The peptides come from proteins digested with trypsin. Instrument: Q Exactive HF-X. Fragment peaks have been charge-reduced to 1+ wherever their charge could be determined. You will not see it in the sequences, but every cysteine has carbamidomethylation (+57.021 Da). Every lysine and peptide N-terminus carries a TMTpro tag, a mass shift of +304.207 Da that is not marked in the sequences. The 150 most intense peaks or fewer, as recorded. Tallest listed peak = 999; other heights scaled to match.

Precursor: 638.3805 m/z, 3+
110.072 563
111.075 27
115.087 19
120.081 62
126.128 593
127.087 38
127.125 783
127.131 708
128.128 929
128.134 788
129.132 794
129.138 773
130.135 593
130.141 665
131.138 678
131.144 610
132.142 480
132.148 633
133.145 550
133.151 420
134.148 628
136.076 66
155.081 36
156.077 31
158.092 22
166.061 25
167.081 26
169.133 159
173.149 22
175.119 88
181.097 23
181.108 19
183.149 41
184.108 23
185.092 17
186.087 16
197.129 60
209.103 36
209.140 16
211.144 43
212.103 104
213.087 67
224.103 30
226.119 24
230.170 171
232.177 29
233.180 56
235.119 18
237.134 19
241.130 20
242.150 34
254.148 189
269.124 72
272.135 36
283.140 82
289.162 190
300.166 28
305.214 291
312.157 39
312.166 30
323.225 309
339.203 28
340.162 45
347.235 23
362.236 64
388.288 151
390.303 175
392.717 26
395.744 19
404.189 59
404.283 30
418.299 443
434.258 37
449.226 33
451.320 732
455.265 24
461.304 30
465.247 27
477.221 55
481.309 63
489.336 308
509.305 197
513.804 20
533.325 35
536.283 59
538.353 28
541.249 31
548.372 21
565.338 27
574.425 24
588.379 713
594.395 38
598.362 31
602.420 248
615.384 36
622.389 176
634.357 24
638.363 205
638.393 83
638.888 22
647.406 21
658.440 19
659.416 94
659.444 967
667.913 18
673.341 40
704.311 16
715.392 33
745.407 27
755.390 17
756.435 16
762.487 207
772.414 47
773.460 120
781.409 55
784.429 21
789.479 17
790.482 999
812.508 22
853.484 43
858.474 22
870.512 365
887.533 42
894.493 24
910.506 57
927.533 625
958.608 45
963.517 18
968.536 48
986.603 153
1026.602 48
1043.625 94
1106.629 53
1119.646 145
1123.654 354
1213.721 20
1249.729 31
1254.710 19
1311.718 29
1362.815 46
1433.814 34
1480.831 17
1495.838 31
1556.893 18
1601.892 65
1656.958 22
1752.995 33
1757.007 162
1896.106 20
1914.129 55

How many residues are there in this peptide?
A total of 13 residues.

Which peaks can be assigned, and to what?
110.072 immonium H, 111.075 immonium H iso1, 126.128 reporter ion, 127.087 internal GP-CO, 127.125 reporter ion, 127.131 reporter ion, 128.128 reporter ion, 128.134 reporter ion, 129.132 reporter ion, 129.138 reporter ion, 130.135 reporter ion, 130.141 reporter ion, 131.138 reporter ion, 131.144 reporter ion, 132.142 reporter ion, 132.148 reporter ion, 133.145 reporter ion, 133.151 reporter ion, 134.148 reporter ion, 155.081 internal GP, 158.092 internal NA-CO, 169.133 internal PV-CO, 181.108 internal AH-CO, 184.108 internal PN-CO, 186.087 internal NA, 197.129 internal PV, 209.103 internal AH, 212.103 internal PN, 242.150 internal ALG, 254.148 internal PVG, 269.124 internal GPN, 283.140 internal PNA, 305.214 cleaved tag, 340.162 internal GPNA, 390.303 a(1), 418.299 b(1), 451.320 y(1), 465.247 internal PVGPN, 489.336 b(2), 513.804 y(7)^2+, 536.283 internal PVGPNA, 574.425 a(3), 588.379 y(2), 602.420 b(3), 659.416 y(3), 659.444 b(4), 756.435 y(4)-NH3, 762.487 a(5), 773.460 y(4), 790.482 b(5), 853.484 y(5)-NH3, 870.512 y(5), 887.533 b(6), 910.506 y(6)-NH3, 927.533 y(6), 958.608 a(7), 986.603 b(7), 1026.602 y(7), 1043.625 b(8), 1106.629 y(8)-NH3, 1123.654 y(8), 1254.710 b(10), 1311.718 y(10), 1495.838 y(12)

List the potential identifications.
IALGMPVGPNAHK 99%

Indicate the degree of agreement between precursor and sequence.
The theoretical value, m/z 638.3811, yields a relative error of -0.9 ppm.

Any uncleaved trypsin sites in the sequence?
None present.